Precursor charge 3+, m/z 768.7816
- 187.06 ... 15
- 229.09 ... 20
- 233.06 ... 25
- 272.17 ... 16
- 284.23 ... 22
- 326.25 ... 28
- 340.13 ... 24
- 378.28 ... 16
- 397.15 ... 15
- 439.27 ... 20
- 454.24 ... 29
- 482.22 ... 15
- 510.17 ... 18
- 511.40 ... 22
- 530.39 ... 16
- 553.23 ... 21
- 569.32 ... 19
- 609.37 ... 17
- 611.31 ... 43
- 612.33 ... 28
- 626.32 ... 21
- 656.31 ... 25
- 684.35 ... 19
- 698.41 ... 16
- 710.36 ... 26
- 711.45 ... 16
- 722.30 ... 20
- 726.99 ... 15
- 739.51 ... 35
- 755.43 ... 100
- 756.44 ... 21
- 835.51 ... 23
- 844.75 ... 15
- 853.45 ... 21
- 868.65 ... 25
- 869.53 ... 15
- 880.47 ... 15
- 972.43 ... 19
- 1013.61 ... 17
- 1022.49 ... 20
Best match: DLLNLGIIPLENMLPEVALVK
Confidence: 0.90
Next best: none close
Precursor mass error: +2.4 ppm; Matched intensity: 36%; Bonds covered: 6 of 20; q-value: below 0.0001; Species: Nitrosopumilus maritimus; Stretches of unproven order: D1-L2, L3-L5, P9-L14, P15-K21
Assignments: 229.09 = b2, 378.28 = y7(2+), 439.27 = b4-NH3, 569.32 = b5, 609.37 = b6-NH3, 626.32 = b6, 726.99 = y13(2+), 739.51 = b7, 755.43 = y7, 756.44 = y7+i, 835.51 = b8-NH3, 868.65 = y16(2+) or y8

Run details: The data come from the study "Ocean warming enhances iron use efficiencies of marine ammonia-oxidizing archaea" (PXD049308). The biological source of the sample is Nitrosopumilus maritimus SCM1. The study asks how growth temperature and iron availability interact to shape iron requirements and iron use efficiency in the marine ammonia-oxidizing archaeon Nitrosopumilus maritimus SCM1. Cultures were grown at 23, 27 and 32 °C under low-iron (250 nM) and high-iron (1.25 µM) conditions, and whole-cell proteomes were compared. Sample conditions: strain: SCM1; material: whole cells; medium: trace metal clean medium with 1 mM ammonia. enzyme=trypsin. Run on Orbitrap Fusion. Fragments were measured at unit resolution, so match them within 0.5 m/z.